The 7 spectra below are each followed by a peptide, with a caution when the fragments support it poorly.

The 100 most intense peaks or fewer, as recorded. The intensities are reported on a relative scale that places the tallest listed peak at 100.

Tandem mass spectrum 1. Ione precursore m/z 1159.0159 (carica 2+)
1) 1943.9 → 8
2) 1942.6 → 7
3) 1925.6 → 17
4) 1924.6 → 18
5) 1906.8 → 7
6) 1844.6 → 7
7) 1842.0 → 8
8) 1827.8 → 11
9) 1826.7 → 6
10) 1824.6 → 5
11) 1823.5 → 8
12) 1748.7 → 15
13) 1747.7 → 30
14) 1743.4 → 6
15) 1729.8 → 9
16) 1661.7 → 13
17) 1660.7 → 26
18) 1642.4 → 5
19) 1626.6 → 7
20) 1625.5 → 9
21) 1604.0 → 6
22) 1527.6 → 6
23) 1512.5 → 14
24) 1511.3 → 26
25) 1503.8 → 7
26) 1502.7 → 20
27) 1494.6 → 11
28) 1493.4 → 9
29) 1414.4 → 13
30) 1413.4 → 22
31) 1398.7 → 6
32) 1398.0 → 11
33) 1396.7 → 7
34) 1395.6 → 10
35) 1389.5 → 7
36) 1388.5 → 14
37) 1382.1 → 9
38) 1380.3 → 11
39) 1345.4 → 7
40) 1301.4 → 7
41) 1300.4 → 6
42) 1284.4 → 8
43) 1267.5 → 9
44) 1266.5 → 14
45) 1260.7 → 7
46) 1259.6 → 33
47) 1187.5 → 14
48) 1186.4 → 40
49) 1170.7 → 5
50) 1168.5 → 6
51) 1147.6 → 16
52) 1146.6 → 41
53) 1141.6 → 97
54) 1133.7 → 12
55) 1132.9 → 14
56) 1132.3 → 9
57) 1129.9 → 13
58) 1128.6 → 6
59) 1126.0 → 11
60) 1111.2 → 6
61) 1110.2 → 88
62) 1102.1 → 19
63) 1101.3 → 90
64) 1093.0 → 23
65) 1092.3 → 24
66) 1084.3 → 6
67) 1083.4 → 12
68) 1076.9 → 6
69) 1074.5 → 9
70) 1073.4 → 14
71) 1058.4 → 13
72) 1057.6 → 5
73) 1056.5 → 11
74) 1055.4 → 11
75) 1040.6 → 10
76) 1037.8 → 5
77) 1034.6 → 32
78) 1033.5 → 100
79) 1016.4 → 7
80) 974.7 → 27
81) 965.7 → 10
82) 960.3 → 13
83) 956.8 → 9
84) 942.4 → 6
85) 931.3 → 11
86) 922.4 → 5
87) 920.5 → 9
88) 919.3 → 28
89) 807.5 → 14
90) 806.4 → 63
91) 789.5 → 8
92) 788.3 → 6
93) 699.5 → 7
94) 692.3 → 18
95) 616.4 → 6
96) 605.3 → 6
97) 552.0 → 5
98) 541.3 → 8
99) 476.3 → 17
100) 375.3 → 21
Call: SS(ph)DSLSGTNELLNINSETPMK 0.60; or SSDS(ph)LSGTNELLNINSETPMK 0.20; or S(ph)SDSLSGTNELLNINSETPMK 0.15
Same sequence; the site is what is uncertain.
Annotated peaks under the best match: 375.3 is y3; 476.3 is y4; 552.0 is b5-H2O; 605.3 is y5; 616.4 is b7-H3PO4; 692.3 is y6; 788.3 is y7-H2O; 806.4 is y7; 807.5 is y7 M+1; 919.3 is y8; 920.5 is y8 M+1; 960.3 is b10-H3PO4; 974.7 is y18 2+; 1016.4 is y9-NH3; 1033.5 is y9; 1034.6 is y9 M+1; 1058.4 is b10; 1073.4 is b11-H3PO4; 1074.5 is b11-H3PO4 M+1; 1110.2 is parent-H3PO4 2+; 1128.6 is y10-H2O; 1146.6 is y10; 1147.6 is y10 M+1; 1186.4 is b12-H3PO4; 1187.5 is b12-H3PO4 M+1; 1259.6 is y11; 1260.7 is y11 M+1; 1266.5 is b12-H2O; 1267.5 is b12-H2O M+1; 1284.4 is b12; 1300.4 is b13-H3PO4; 1388.5 is y12; 1389.5 is y12 M+1; 1398.7 is b13; 1494.6 is b14-NH3; 1502.7 is y13; 1503.8 is y13 M+1; 1527.6 is b15-H3PO4; 1625.5 is b15; 1626.6 is b15 M+1; 1660.7 is y15; 1661.7 is y15 M+1; 1729.8 is y16-H2O; 1747.7 is y16; 1748.7 is y16 M+1; 1844.6 is b18-H3PO4; 1942.6 is b18

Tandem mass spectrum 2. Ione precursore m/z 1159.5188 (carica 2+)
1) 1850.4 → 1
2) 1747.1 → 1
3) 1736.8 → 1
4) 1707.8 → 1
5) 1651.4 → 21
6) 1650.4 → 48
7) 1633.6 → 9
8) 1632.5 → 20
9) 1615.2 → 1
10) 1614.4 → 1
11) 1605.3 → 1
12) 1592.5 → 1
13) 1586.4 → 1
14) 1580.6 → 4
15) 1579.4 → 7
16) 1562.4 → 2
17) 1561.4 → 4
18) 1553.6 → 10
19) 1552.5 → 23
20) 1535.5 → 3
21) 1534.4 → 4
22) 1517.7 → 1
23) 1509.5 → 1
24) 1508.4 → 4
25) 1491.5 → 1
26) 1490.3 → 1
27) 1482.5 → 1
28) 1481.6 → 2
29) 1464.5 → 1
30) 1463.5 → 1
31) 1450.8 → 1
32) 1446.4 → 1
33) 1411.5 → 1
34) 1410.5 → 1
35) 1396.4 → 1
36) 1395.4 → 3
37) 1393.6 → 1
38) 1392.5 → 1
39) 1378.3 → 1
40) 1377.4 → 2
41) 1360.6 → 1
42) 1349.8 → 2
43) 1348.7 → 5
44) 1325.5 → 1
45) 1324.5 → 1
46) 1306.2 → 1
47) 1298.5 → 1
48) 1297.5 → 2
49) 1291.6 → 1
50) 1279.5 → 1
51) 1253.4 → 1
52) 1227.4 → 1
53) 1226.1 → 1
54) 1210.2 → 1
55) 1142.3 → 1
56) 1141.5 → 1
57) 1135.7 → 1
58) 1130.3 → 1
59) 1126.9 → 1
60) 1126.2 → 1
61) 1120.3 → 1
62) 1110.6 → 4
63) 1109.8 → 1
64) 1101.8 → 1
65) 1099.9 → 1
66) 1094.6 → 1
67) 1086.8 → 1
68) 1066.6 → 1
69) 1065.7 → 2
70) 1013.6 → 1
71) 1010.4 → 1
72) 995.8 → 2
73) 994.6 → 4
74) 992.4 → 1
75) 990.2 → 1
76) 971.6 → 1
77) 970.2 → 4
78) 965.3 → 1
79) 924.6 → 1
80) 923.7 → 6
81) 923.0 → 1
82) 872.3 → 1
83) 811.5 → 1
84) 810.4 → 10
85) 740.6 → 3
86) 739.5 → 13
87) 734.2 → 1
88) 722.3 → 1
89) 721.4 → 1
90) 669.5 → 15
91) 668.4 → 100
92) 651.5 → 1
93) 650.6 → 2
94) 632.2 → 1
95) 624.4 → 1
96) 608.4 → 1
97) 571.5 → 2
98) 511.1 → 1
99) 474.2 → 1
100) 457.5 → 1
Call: TVQS(ph)DDEDPWAAIAAPPPTTR 0.50; or T(ph)VQSDDEDPWAAIAAPPPTTR 0.45
Same sequence; the site is what is uncertain.
Annotated peaks under the best match: 668.4 is y6; 669.5 is y6 M+1; 739.5 is y7; 740.6 is y7 M+1; 810.4 is y8; 811.5 is y8 M+1; 872.3 is b8-H3PO4; 923.7 is y9; 924.6 is y9 M+1; 970.2 is b8; 994.6 is y10; 995.8 is y10 M+1; 1297.5 is b12-H3PO4; 1298.5 is b12-H3PO4 M+1; 1348.7 is y13; 1349.8 is y13 M+1; 1377.4 is b12-H2O; 1378.3 is b12-H2O M+1; 1395.4 is b12; 1396.4 is b12 M+1; 1481.6 is b14-H3PO4; 1482.5 is b14-H3PO4 M+1; 1508.4 is b13; 1509.5 is b13 M+1; 1552.5 is b15-H3PO4; 1553.6 is b15-H3PO4 M+1; 1579.4 is b14; 1580.6 is b14 M+1; 1632.5 is b15-H2O; 1650.4 is b15; 1651.4 is b15 M+1

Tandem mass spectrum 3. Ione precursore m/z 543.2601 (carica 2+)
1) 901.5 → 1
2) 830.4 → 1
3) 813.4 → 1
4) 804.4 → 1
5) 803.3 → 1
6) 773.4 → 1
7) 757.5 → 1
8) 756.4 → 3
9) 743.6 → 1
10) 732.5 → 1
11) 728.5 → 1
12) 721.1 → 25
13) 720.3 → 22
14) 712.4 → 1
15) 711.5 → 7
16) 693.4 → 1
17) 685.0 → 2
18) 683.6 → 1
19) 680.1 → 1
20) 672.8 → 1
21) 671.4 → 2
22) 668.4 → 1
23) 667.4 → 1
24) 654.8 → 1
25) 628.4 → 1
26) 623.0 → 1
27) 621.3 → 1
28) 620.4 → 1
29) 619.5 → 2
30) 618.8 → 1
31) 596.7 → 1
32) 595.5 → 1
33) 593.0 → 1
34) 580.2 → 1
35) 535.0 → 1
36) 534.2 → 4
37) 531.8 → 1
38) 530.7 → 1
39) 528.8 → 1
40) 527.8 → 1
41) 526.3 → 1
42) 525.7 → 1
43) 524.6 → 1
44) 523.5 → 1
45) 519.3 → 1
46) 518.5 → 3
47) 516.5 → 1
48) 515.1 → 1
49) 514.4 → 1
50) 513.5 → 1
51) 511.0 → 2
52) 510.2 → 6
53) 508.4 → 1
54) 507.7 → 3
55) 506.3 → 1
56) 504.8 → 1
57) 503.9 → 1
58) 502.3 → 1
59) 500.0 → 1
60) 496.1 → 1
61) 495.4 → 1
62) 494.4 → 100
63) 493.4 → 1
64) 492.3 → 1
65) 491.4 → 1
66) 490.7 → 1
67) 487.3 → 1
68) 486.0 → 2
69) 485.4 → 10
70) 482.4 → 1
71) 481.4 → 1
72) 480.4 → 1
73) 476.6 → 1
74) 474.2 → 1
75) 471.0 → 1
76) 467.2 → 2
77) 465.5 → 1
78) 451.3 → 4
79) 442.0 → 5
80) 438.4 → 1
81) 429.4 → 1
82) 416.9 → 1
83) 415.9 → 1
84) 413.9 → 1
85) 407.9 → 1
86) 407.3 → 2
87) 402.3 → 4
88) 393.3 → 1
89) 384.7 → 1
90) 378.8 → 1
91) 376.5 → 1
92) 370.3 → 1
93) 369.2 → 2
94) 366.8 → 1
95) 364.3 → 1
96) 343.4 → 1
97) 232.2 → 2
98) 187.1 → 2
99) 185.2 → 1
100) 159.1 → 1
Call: ALAHLLHGS(ph)S 0.98
Formula: C44H73N14O16P; Precursor error: -0.9 ppm; Bond coverage: 4 of 9
Annotated peaks: 369.2 is y4-H3PO4; 370.3 is y4-H3PO4 M+1; 402.3 is y8-H3PO4 2+; 442.0 is b9-H3PO4 2+; 451.3 is y8 2+; 467.2 is y4; 494.4 is parent-H3PO4 2+; 507.7 is y9 2+; 534.2 is parent-H2O 2+; 756.4 is b7; 757.5 is b7 M+1

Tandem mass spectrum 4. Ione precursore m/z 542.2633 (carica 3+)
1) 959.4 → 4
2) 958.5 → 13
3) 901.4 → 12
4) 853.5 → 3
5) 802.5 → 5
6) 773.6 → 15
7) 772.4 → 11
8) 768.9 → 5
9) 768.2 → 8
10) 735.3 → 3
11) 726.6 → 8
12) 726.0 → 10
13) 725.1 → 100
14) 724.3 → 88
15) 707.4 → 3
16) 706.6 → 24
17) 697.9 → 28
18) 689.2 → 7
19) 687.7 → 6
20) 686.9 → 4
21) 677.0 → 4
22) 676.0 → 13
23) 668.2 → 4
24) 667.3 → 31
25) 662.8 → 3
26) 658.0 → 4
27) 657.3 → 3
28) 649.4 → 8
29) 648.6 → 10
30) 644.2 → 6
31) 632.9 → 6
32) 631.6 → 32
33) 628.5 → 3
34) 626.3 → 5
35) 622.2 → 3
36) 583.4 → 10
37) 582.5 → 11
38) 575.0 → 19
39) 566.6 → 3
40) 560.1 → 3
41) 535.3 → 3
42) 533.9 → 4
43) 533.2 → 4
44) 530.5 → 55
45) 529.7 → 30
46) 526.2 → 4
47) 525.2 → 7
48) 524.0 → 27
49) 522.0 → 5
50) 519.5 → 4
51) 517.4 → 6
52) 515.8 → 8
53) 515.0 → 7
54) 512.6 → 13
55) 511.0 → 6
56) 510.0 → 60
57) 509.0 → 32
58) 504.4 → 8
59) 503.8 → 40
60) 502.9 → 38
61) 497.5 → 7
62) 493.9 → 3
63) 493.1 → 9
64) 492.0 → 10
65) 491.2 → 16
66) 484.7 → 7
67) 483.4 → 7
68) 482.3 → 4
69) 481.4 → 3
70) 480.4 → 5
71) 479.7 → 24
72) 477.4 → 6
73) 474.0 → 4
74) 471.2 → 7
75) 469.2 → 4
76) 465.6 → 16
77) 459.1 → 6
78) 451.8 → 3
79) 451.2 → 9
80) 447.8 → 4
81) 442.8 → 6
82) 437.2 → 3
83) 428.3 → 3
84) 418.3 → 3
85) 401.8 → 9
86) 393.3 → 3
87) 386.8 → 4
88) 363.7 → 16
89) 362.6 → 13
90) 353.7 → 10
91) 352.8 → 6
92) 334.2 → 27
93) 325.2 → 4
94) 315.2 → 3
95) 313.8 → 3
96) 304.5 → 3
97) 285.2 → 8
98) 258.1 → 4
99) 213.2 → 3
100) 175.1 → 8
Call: IVVM(ox)ANQEGPTIT(ph)R 0.80; or IVVM(ox)ANQEGPT(ph)ITR 0.20
Same sequence; the site is what is uncertain.
Annotated peaks under the best match: 175.1 is y1; 213.2 is b2; 258.1 is y2-H3PO4; 334.2 is y5 2+; 362.6 is y6 2+; 451.2 is y3-H2O or b8 2+; 469.2 is y3; 479.7 is b9 2+; 491.2 is y8 2+; 510.0 is parent-H3PO4 3+; 667.3 is y5; 668.2 is y5 M+1; 697.9 is y12-H2O 2+; 724.3 is y6; 772.4 is b7; 901.4 is b8; 958.5 is b9; 959.4 is b9 M+1

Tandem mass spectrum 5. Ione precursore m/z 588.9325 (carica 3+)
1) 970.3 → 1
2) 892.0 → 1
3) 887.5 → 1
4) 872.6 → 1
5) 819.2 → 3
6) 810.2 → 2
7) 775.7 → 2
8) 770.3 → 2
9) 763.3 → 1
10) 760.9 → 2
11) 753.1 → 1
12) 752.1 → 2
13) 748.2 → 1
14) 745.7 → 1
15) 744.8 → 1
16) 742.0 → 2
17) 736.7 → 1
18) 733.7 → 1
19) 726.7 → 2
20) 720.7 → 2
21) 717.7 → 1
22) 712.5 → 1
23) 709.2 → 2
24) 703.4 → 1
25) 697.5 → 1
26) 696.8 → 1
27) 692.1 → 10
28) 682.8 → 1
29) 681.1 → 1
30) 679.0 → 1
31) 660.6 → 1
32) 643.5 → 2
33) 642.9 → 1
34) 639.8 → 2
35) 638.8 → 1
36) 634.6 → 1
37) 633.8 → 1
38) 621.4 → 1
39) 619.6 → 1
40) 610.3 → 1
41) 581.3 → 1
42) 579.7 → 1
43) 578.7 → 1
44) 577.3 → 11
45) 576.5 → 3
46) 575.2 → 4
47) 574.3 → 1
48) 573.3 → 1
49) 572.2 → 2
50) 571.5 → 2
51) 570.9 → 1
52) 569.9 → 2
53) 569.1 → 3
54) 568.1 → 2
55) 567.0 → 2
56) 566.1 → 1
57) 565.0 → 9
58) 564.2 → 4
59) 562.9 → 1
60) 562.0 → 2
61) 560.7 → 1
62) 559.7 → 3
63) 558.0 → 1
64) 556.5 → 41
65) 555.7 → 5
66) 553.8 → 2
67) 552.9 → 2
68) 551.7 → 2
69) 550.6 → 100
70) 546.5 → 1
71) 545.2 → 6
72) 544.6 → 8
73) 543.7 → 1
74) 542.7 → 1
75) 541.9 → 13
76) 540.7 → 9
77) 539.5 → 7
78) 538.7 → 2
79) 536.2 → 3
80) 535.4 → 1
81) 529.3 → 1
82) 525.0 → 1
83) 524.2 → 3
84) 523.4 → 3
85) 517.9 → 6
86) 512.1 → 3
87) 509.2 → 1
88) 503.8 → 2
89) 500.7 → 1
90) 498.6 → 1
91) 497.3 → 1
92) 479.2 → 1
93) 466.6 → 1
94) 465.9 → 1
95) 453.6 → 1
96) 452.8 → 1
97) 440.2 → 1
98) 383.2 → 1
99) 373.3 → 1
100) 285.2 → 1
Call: KSS(ph)PS(ph)TSGKQEDILK 0.65; or KS(ph)SPS(ph)TSGKQEDILK 0.10; or KSS(ph)PST(ph)SGKQEDILK 0.10; or KSS(ph)PSTS(ph)GKQEDILK 0.05
Same sequence; the site is what is uncertain.
Annotated peaks under the best match: 556.5 is parent-H3PO4 3+; 559.7 is y10 2+; 692.1 is y12 2+; 726.7 is y13-H3PO4 2+; 819.2 is y14 2+

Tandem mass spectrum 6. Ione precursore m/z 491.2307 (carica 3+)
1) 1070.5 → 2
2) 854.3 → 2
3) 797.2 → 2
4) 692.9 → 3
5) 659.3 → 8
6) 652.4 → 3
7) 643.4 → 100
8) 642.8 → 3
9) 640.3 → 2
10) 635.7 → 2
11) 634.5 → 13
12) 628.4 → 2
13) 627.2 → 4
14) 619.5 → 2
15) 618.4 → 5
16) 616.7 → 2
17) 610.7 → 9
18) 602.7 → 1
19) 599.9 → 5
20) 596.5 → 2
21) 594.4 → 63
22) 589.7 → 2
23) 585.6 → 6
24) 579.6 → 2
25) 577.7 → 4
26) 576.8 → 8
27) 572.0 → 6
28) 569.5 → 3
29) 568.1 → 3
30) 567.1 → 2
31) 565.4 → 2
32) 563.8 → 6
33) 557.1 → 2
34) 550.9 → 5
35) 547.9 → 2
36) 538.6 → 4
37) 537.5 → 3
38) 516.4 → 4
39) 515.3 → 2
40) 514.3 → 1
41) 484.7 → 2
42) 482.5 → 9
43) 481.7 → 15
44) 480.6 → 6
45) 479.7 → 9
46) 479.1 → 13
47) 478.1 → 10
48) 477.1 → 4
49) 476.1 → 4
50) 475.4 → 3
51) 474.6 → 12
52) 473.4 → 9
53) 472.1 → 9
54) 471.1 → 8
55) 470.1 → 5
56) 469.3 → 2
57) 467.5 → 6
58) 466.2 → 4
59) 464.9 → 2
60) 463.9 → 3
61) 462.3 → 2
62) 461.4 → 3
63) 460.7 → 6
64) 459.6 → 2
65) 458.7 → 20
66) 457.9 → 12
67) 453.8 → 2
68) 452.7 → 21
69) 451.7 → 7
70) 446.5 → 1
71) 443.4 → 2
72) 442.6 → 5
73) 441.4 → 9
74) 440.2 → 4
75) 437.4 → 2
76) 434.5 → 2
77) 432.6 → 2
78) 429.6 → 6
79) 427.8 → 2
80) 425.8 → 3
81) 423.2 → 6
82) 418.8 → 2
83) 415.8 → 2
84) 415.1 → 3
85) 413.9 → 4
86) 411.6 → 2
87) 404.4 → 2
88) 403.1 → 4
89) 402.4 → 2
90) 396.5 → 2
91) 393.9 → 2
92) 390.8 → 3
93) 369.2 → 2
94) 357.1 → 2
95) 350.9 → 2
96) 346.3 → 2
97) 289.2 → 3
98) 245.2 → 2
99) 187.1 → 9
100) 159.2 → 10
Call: SVSS(ph)GEKVESLNR 0.95
Formula: C56H99N18O26P; Precursor error: -0.9 ppm; Bond coverage: 7 of 12
Annotated peaks: 159.2 is a2; 187.1 is b2; 289.2 is y2; 458.7 is parent-H3PO4 3+; 479.1 is y8-H2O 2+; 516.4 is y9 2+; 550.9 is y10-H3PO4 2+; 594.4 is y11-H3PO4 2+; 599.9 is y10 2+; 618.4 is y5; 619.5 is y5 M+1; 627.2 is b6; 634.5 is y11-H2O 2+; 643.4 is y11 2+; 692.9 is y12 2+

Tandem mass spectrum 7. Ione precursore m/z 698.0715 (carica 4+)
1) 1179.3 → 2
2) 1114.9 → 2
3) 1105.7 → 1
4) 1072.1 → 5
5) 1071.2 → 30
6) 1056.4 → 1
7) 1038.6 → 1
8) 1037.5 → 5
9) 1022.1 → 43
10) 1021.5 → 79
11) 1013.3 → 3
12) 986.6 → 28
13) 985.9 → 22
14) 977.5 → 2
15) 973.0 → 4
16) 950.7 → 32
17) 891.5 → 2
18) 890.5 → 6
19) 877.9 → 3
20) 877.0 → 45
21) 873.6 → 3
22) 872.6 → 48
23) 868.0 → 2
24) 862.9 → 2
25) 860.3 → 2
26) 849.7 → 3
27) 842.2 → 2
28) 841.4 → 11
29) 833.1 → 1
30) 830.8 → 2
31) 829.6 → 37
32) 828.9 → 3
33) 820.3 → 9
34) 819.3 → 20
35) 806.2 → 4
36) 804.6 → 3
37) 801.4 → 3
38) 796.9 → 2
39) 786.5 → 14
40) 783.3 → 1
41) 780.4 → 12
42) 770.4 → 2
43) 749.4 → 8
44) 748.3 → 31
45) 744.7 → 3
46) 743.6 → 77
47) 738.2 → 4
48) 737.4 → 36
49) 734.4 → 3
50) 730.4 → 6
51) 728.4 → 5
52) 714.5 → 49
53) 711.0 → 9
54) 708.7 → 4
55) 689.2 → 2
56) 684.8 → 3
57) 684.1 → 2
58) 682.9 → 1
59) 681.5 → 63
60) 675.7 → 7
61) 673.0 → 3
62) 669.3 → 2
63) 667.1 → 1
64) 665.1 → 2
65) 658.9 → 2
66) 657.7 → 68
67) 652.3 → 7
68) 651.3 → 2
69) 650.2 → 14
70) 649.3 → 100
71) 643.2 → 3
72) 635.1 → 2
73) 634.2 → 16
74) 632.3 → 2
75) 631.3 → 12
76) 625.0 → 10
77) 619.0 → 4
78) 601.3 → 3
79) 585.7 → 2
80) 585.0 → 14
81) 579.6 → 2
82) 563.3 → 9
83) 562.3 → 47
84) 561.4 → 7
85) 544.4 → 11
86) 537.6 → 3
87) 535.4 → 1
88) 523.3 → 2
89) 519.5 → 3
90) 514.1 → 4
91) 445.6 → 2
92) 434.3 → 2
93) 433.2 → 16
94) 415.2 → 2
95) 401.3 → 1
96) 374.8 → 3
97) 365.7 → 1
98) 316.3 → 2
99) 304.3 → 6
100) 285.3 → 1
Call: KRS(ph)APTT(ph)PINQNAAAAFAAVSEEER 0.60; or KRSAPT(ph)T(ph)PINQNAAAAFAAVSEEER 0.25; or KRS(ph)APT(ph)TPINQNAAAAFAAVSEEER 0.15
Same sequence; the site is what is uncertain.
Annotated peaks under the best match: 304.3 is y2; 415.2 is y3-H2O; 433.2 is y3; 434.3 is y3 M+1; 562.3 is y4; 563.3 is y4 M+1; 585.0 is b16 3+; 631.3 is y5-H2O; 634.2 is b17 3+; 649.3 is y5; 650.2 is y5 M+1; 657.7 is b18 3+; 681.5 is b19 3+; 711.0 is b21-H3PO4 3+; 714.5 is b20 3+; 730.4 is y6-H2O; 743.6 is b21 3+; 748.3 is y6; 749.4 is y6 M+1; 786.5 is b22 3+; 801.4 is y7-H2O; 819.3 is y7; 820.3 is y7 M+1; 829.6 is b23 3+; 841.4 is b15 2+; 872.6 is b24 3+; 877.0 is b16 2+; 890.5 is y8; 891.5 is y8 M+1; 950.7 is b17 2+; 973.0 is b19-H3PO4 2+; 985.9 is b18 2+; 1021.5 is b19 2+; 1037.5 is y9; 1038.6 is y9 M+1; 1071.2 is b20 2+

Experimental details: The origin of the sample is Arabidopsis thaliana. Guard cell protoplasts stopped with TCA; urea lysis, reduction/alkylation, Lys-C/trypsin digestion, phosphopeptide enrichment by HAMMOC (lactic acid-modified titania); nanoLC-MS/MS on C18, LTQ-Orbitrap, DDA top-10. Cleavage enzyme: trypsin. Instrument of acquisition: LTQ Orbitrap. Low-resolution MS/MS; allow 0.5 m/z on fragment masses.